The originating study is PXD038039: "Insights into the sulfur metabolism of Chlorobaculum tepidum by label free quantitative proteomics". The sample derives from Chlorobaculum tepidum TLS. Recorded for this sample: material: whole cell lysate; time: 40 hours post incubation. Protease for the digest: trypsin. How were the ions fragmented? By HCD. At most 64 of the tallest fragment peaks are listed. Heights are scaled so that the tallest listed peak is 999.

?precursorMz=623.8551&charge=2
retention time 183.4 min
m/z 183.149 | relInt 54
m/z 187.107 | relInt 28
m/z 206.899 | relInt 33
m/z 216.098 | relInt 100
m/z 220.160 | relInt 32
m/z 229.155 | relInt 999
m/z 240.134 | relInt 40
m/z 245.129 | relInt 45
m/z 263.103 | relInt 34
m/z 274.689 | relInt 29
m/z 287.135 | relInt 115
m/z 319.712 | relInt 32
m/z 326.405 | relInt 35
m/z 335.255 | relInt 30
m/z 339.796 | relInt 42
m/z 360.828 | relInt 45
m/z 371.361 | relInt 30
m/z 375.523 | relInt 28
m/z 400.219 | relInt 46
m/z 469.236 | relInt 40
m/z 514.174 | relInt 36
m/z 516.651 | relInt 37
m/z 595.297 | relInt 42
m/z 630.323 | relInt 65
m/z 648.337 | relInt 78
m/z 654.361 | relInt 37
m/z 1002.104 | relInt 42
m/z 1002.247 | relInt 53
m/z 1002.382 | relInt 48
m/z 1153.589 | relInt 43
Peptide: TNAITFLGSIPI 0.80
Measured neutral mass: 1245.696 Da
Annotation: 229.155: y2+ | 216.098: b2+ | 287.135: b3+ | 400.219: b4+ | 648.337: b6+ | 630.323: b6-H2O+